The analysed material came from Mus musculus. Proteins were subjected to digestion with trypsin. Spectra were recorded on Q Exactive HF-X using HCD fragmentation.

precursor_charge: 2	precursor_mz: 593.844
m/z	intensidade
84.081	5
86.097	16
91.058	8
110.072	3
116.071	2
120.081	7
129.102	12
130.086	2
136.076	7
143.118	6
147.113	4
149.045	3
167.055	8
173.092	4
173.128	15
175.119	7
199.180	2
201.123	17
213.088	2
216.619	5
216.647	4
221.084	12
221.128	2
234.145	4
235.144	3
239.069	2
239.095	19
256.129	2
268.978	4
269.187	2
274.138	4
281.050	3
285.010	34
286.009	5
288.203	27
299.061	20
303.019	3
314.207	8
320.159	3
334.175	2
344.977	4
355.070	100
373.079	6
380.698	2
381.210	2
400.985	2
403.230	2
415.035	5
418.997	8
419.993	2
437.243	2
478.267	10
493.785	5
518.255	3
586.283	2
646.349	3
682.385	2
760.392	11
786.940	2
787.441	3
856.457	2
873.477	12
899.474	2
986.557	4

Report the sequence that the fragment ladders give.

The 2+ precursor ion, m/z 593.844, has neutral mass 1185.673 Da.

y ions, from the C-terminus, starting at water plus a proton (19.018):
y1 175.119: +156.101 = R
y2 288.203: +113.084 = L/I
y3 403.230: +115.027 = D
y4 518.255: +115.025 = D
y5 646.349: +128.094 = K
y6 760.392: +114.043 = N
y7 873.477: +113.085 = L/I
y8 986.557: +113.080 = L/I
Last y ion to MH+: 200.12 = a gap that could be L/I + S, or T + V

Reading the b ions from the N-terminus, with a proton (1.007) as the start:
b2 201.123: +200.116 = a gap that could be L/I + S, or T + V
b3 314.207: +113.084 = L/I
b ion 899.474: +585.267 = a gap (residues unknown)
From the end of the b ladder to the whole peptide (MH+, less water): 269.20 = a gap that could be L/I + R

These steps get as far as [gap 200.116]LLNKDDLR, leaving the gaps open. L = Leu or Ile.

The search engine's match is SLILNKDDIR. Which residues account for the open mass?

Gap 200.116 -> SL (200.116)
Calculated mass 1185.672 Da; observed 1185.673 Da.

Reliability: very high
Peak labels: 288.203 is y2+, 201.123 is b2+, 86.097 is L/I immonium, 173.128 is a2+, 873.477 is y7+, 760.392 is y6+, 314.207 is b3+, 175.119 is y1+, 84.081 is K-NH3 immonium, 493.785 is y8++, 986.557 is y8+, 646.349 is y5+, 518.255 is y4+, 899.474 is b8+, 380.698 is y6++, 437.243 is y7++, 856.457 is y7-NH3+, 403.230 is y3+